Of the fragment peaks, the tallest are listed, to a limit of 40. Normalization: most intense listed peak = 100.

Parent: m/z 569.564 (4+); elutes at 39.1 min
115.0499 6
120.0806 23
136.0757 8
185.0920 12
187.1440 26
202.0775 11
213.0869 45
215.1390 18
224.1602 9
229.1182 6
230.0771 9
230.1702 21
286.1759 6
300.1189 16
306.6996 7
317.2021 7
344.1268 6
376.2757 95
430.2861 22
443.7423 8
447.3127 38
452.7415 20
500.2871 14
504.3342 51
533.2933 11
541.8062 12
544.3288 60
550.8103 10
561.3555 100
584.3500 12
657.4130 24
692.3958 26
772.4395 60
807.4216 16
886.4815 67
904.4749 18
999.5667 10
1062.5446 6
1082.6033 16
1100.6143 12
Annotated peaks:
376.2757,y1
447.3127,y2
224.1602,y2++
504.3342,y3
561.3555,y4
692.3958,y5
807.4216,y6
904.4749,y7
452.7415,y7++
1062.5446,y9
317.2021,b1
430.2861,b2
544.3288,b3
657.4130,b4
772.4395,b5
886.4815,b6
999.5667,b7
1100.6143,b8
1082.6033,b8-H2O
115.0499,internal-GG
185.0920,internal-SP
187.1440,internal-LT-CO
213.0869,internal-PD
215.1390,internal-LT
229.1182,internal-LD
230.0771,internal-DN
286.1759,internal-TIA
300.1189,internal-SPD
344.1268,internal-PDM
230.1702,intact tag
Candidates, best first: {"(tmt)-SLNLDNLTIASPDMGGAK(tmt)": "99%"}
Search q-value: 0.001
Measured neutral mass: 2274.227 Da
Order taken from the database: A10-S11

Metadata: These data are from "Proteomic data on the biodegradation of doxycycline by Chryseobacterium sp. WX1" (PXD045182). This sample is of Chryseobacterium sp. P567 origin. Recorded for this sample: strain: WX1; material: cells; time: 24 h; medium: doxycycline degradation medium. Proteins were cut into peptides with trypsin. Spectra were acquired by HCD fragmentation; the instrument was Orbitrap Exploris 480.